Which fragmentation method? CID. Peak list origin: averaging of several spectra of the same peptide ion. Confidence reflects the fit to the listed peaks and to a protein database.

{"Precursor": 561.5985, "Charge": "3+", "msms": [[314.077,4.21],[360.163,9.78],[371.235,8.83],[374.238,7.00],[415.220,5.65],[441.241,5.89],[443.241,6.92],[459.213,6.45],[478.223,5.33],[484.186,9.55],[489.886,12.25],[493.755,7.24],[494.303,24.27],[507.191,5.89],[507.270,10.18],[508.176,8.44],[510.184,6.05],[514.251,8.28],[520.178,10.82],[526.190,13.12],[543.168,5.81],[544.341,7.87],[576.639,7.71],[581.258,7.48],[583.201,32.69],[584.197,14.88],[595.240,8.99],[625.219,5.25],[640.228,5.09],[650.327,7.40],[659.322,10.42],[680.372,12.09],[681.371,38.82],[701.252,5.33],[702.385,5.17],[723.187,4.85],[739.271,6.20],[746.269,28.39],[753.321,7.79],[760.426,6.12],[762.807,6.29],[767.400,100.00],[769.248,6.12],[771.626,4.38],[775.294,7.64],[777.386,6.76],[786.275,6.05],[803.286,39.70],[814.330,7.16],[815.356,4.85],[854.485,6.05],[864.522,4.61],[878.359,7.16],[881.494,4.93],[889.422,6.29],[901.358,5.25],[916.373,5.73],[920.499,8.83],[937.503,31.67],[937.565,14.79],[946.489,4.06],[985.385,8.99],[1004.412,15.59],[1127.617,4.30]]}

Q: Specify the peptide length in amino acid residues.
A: 15 residues in total.

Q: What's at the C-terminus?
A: Lysine, written K.

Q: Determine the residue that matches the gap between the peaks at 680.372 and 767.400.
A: Observed 87.028, residue mass 87.032, matched to serine (S).

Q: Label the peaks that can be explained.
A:
mz,ion
767.400,y6
803.286,b8
583.201,b6
937.503,y8
746.269,b7
584.197,b6 13C
526.190,b5
680.372,y5
595.240,b11^2
985.385,b10-H2O
508.176,b5-H2O
775.294,a8
916.373,b9

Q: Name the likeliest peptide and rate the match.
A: GHN[+0.9840]SEGYGLSWSIFK - high

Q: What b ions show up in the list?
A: b5, b6, b7, b8, b9 and b11.

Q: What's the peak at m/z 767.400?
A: m/z 767.400, ion y6, the last 6 residues (SWSIFK), charge 1+.

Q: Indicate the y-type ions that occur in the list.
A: y5, y6 and y8.

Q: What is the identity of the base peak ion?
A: m/z: 767.400 | Ion: y6 | Description: the last 6 residues (SWSIFK), charge 1+